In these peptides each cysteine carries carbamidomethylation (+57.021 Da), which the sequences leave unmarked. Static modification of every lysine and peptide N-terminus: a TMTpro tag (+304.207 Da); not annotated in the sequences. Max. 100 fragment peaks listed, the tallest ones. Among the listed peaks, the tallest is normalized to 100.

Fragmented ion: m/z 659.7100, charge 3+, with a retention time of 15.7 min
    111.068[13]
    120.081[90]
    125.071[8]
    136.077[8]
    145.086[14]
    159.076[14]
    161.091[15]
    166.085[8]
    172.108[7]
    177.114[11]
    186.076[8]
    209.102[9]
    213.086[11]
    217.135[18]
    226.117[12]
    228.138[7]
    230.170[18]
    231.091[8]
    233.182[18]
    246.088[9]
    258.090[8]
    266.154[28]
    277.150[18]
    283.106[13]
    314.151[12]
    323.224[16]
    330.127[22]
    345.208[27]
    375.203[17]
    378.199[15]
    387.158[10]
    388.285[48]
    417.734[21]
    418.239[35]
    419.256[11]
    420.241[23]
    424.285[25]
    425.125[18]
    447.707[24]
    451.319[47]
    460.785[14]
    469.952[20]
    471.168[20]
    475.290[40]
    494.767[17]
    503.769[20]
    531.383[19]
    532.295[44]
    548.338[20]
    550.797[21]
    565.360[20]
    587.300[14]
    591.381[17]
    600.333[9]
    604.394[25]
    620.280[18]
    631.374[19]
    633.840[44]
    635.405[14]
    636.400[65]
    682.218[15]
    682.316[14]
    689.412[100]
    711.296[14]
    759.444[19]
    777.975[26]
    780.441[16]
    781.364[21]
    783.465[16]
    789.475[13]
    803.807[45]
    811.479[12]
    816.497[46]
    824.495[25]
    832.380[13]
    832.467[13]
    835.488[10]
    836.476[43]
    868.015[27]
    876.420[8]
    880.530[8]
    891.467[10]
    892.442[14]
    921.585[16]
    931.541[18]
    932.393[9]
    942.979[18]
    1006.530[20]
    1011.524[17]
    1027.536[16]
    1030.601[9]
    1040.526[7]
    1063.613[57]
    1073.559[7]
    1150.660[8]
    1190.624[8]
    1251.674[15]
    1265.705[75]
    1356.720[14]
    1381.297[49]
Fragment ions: 451.319 -> y1, 565.360 -> y2, 636.400 -> y3, 783.465 -> y4, 420.241 -> b1, 689.412 -> b4, 836.476 -> b5, 1063.613 -> b7, 548.338 -> y2-17, 1011.524 -> y6-17, 931.541 -> b6-18, 604.394 -> a3, 375.203 -> int FLN, 120.081 -> imm. F
ID: DLVGFLNMFANK (prob. 0.99)
Formula: C79[13C]14H147N17[15N]4O23S; Calculated monoisotopic mass: 1976.1050 Da; Matched intensity: 26%; Bond coverage: 8 of 11; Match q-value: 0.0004; From protein: E3 ubiquitin-protein ligase HECW2 (HECW2, Q9P2P5); Residues whose order the peaks leave open: L2-G4, L6-N7

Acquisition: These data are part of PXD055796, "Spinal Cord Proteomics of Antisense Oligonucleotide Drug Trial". Organism of origin: Homo sapiens. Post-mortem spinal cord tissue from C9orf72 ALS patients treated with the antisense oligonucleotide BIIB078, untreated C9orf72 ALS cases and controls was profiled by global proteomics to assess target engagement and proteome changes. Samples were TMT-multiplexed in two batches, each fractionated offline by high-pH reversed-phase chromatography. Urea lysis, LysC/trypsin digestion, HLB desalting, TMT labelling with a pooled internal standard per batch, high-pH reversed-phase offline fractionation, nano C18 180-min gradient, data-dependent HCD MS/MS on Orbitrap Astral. Experimental condition: run type: fraction series; material: spinal cord tissue; extract: high-pH reversed-phase peptide fraction; fraction: 57. Protein digestion was performed with trypsin. Instrument: Orbitrap Astral (fragmentation by HCD).